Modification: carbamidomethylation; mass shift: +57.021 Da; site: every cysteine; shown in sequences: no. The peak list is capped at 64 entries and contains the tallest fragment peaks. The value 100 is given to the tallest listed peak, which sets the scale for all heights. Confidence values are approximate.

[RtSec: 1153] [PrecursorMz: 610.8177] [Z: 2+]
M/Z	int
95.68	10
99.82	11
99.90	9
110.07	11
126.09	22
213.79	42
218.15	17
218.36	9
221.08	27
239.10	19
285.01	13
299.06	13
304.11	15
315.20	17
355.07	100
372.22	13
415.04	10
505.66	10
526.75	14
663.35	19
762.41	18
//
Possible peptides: {"SGSGK(+42.01)VYQGPAK": "85%", "anything else": "15%"}
Calculated monoisotopic mass: 1219.6197 Da
Share of listed intensity explained: 25%
Cleavages seen: 5 of 11
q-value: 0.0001
Source protein: Peroxisomal multifunctional enzyme type 2 (HSD17B4, P51659)
What each peak is:
m/z 218.15: y2
m/z 315.20: y3
m/z 372.22: y4
m/z 663.35: y6
m/z 762.41: y7
m/z 126.09: immonium K(ac)-17

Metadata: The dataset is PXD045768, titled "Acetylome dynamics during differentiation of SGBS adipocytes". The sample was sourced from Homo sapiens. The study follows how protein lysine acetylation changes as human SGBS preadipocytes differentiate into mature adipocytes. Cells were sampled at the start of differentiation (day 0), at an intermediate stage (day 6) and at the end (day 12), in triplicate. Acetylated peptides were enriched and measured by label-free proteomics alongside the complementary proteome. The sample: strain: SGBS; material: differentiating adipocytes (cells); treatment: adipogenic differentiation; extract: acetyl-lysine immunoaffinity enriched peptides. The peptides come from proteins digested with trypsin. MS/MS acquired on Q Exactive HF.